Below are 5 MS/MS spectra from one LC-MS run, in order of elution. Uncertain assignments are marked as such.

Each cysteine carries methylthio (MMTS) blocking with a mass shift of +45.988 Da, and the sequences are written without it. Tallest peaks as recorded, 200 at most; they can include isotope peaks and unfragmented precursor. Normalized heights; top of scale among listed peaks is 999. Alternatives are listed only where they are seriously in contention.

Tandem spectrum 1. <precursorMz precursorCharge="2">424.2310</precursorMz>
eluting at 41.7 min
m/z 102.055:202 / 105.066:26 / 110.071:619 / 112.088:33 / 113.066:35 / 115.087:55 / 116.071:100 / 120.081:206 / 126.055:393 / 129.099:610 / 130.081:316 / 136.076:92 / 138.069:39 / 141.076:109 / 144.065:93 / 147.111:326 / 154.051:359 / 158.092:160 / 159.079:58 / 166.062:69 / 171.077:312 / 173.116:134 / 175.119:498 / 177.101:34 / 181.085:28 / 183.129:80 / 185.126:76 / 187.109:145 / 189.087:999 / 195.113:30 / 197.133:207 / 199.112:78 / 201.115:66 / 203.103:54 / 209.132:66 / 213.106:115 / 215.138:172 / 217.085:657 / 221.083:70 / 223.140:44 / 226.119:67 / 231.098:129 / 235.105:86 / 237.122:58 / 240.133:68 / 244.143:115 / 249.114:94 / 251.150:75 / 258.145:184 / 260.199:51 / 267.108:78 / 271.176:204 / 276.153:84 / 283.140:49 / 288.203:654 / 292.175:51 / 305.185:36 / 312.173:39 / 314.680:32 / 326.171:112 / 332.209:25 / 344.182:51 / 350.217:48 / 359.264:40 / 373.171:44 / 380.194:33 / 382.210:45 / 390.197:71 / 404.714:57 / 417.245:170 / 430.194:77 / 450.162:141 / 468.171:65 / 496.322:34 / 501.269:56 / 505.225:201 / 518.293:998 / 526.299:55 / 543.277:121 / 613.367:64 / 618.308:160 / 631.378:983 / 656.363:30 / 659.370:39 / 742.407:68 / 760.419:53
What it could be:
#1 SEITELR	95%
Mods: none | Calculated monoisotopic mass: 846.4447 Da | Precursor error: +3.2 ppm | Intensity explained: 46% | Cleavages seen: 6 of 6 | Residues the ladder does not order: none
Fragment ions:
  102.055 immonium E
  112.088 immonium R-NH3
  158.092 y1-NH3
  175.119 y1
  189.087 a2
  203.103 int TE-CO
  215.138 int IT
  217.085 b2
  231.098 int TE
  271.176 y2-NH3
  288.203 y2
  326.171 int EIT-H2O
  344.182 int EIT
  417.245 y3
  501.269 y4-NH3
  518.293 y4
  613.367 y5-H2O
  631.378 y5
  742.407 y6-H2O
  760.419 y6

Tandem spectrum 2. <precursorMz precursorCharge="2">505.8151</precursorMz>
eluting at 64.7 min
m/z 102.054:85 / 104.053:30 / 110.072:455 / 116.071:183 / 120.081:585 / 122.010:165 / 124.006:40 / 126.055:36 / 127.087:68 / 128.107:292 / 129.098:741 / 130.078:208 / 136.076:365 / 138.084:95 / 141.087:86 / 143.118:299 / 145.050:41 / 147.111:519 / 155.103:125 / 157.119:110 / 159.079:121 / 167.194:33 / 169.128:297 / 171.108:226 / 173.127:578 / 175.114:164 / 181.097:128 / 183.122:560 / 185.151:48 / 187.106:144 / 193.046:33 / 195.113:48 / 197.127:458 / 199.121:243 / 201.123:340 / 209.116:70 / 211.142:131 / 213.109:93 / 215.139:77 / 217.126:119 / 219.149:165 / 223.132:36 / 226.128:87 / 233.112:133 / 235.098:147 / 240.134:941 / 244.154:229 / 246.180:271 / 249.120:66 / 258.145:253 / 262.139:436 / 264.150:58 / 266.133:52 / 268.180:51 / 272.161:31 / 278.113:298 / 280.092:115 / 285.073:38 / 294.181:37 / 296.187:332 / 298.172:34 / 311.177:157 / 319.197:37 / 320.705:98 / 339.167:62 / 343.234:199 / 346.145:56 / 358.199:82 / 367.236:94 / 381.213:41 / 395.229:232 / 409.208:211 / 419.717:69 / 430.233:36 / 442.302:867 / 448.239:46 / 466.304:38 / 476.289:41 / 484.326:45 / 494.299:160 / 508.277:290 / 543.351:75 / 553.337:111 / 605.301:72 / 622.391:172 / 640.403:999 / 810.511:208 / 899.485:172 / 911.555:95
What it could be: unknown

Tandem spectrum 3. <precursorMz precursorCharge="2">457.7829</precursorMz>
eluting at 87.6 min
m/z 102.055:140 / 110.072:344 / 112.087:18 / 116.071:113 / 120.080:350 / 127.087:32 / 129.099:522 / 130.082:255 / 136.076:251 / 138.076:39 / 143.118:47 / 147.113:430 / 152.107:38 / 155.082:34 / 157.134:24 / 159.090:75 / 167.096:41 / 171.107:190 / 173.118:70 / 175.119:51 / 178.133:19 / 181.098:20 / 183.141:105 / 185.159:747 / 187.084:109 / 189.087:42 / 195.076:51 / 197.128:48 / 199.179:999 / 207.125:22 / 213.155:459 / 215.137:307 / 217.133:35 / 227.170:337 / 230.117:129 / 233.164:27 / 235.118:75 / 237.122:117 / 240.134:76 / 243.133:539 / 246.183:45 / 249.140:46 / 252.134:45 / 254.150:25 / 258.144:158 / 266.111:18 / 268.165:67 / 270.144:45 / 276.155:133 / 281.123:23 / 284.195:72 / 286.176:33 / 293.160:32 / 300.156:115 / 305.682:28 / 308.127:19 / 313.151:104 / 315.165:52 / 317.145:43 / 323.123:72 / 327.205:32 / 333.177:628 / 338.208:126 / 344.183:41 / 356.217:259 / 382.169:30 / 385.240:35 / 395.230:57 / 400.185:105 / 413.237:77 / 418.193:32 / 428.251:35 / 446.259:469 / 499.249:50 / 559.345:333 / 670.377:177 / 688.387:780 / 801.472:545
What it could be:
#1 ILELLGEK	95%
Mods: none | Calculated monoisotopic mass: 913.5484 Da | Precursor error: +3.1 ppm | Intensity explained: 52% | Cleavages seen: 7 of 7 | Residues the ladder does not order: none
Fragment ions:
  102.055 immonium E
  147.113 y1
  199.179 a2
  215.137 int LE-CO
  243.133 int LE
  258.144 y2-H2O
  276.155 y2
  284.195 int LLG
  300.156 int LGE
  315.165 y3-H2O
  333.177 y3
  338.208 b3-H2O
  356.217 b3
  413.237 int ELLG
  428.251 y4-H2O
  446.259 y4
  559.345 y5
  670.377 y6-H2O
  688.387 y6
  801.472 y7

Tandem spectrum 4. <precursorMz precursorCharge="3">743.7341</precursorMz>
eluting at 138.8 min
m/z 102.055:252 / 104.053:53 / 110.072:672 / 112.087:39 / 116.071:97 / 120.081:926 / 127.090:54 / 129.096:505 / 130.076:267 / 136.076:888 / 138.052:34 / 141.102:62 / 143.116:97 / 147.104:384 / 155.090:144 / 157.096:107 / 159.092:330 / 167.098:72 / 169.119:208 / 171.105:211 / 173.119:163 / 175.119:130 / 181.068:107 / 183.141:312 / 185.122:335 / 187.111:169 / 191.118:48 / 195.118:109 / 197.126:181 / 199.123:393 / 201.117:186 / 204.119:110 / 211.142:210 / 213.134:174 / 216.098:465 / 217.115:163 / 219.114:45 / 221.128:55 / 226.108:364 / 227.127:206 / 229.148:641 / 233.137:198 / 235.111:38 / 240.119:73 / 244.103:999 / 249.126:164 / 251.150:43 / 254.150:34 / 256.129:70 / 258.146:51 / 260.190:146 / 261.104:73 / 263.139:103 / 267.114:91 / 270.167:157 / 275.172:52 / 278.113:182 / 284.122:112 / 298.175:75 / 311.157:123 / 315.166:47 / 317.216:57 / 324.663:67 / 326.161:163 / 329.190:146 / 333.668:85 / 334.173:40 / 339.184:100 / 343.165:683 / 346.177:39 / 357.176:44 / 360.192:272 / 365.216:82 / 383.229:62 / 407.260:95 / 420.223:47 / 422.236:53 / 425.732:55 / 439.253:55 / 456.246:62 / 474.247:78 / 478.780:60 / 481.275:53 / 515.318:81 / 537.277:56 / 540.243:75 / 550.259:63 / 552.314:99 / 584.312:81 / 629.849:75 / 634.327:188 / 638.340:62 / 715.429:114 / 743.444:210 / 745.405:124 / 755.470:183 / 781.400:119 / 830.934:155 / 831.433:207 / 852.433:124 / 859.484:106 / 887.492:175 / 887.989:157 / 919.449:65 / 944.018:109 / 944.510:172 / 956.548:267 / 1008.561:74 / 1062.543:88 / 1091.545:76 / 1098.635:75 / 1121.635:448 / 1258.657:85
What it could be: none found

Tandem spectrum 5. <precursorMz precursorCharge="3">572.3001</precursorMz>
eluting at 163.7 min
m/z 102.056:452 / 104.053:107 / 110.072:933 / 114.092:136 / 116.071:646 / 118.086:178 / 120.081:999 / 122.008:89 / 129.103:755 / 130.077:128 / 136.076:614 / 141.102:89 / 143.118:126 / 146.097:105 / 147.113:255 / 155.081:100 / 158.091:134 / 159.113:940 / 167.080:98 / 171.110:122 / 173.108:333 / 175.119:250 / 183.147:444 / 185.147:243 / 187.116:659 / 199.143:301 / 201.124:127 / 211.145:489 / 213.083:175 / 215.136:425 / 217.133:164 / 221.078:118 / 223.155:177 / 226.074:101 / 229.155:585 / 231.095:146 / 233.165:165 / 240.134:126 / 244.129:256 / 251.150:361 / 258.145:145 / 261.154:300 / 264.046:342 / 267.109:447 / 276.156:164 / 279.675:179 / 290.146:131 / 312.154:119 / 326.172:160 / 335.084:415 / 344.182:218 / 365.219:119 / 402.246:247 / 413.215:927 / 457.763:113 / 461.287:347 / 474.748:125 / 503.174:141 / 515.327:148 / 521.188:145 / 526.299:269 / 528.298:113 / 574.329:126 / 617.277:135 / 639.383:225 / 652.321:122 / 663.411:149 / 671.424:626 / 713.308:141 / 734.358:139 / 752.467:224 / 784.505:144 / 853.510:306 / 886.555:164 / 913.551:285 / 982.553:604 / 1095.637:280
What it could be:
#1 VSVCNALETLLIHEK	98%
Mods: only the fixed ones | Calculated monoisotopic mass: 1713.8794 Da | Precursor error: -0.5 ppm | Intensity explained: 34% | Cleavages seen: 9 of 14 | Residues the ladder does not order: V1-A6
Fragment ions:
  102.056 immonium E
  110.072 immonium H
  129.103 y1-H2O
  147.113 y1
  159.113 a2
  258.145 y2-H2O
  276.156 y2
  326.172 int LET-H2O
  335.084 int CNA
  344.182 int LET
  413.215 y3
  526.299 y4
  639.383 y5
  752.467 y6
  853.510 y7
  982.553 y8
  1095.637 y9

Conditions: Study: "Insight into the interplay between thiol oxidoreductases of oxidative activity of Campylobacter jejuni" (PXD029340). Sample organism: Campylobacter jejuni subsp. jejuni 81116. Sample details: strain: 81116; genome: CP000814; material: cells; extract: periplasmic proteins (osmotic shock, TCA precipitation); medium: BHI with 5% fetal bovine serum; time: 16-18 h; setting: microaerobic, 37 °C. enzyme=trypsin. MS instrument: Q Exactive.